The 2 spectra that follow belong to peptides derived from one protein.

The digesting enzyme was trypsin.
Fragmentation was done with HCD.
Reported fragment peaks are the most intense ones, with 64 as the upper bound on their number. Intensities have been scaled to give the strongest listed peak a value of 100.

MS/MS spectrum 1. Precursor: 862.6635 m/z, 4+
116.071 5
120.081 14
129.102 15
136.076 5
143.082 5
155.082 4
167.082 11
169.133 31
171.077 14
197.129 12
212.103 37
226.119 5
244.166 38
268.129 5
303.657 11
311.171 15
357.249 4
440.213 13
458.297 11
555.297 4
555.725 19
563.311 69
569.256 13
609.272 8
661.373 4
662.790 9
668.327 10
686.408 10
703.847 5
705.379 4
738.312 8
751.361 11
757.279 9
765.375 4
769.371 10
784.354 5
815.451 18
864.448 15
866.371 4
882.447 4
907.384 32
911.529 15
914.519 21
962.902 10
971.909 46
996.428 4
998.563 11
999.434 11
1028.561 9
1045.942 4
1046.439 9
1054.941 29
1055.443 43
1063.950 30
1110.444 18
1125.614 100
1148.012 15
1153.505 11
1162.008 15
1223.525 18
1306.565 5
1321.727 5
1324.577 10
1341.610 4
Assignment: GHREEEQEDLTKDMDEPSPVPNVEEVTLPK - 99%
Peaks accounted for: y1-H2O at 129.102; PV-CO internal at 169.133; PV internal at 197.129; PN internal at 212.103; y2 at 244.166; VPN internal at 311.171; y3 at 357.249; PNVE internal at 440.213; y4 at 458.297; b9++ at 555.725; y10++ at 563.311; PNVEE internal at 569.256; b5 at 609.272; y12++ at 661.373; b11++ at 662.790; PNVEEV internal at 668.327; y6 at 686.408; b6 at 738.312; b13++ at 784.354; y7 at 815.451; b7 at 866.371; b15++ at 907.384; y8 at 914.519; b16-H2O++ at 962.902; b16++ at 971.909; y9 at 1028.561; b18-H2O++ at 1054.941; b18-NH3++ at 1055.443; b18++ at 1063.950; b9 at 1110.444; y10 at 1125.614; b20-NH3++ at 1153.505; b20++ at 1162.008; b10 at 1223.525; b11-H2O at 1306.565; y12 at 1321.727; b11 at 1324.577

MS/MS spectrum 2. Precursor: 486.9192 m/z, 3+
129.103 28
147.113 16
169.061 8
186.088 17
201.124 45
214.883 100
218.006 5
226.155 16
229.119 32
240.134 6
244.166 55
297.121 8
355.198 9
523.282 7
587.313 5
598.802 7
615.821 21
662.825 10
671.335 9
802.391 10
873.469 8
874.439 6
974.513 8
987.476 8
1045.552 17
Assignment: VEGQATDEKKEPK - 99%
Peaks accounted for: y1-H2O at 129.103; y1 at 147.113; GQ internal at 186.088; a2 at 201.124; y2-H2O at 226.155; b2 at 229.119; y2 at 244.166; y3-H2O at 355.198; y9++ at 523.282; y10++ at 587.313; y11++ at 615.821; y12-H2O++ at 671.335; y7 at 873.469; y8 at 974.513; y9 at 1045.552

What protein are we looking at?
SWI/SNF complex subunit SMARCC2 (SMARCC2, Q8TAQ2, Homo sapiens).

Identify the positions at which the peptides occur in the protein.
GHREEEQEDLTKDMDEPSPVPNVEEVTLPK (330-359), VEGQATDEKKEPK (761-773).

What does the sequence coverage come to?
Sequence coverage: 43/1214 residues, 4%.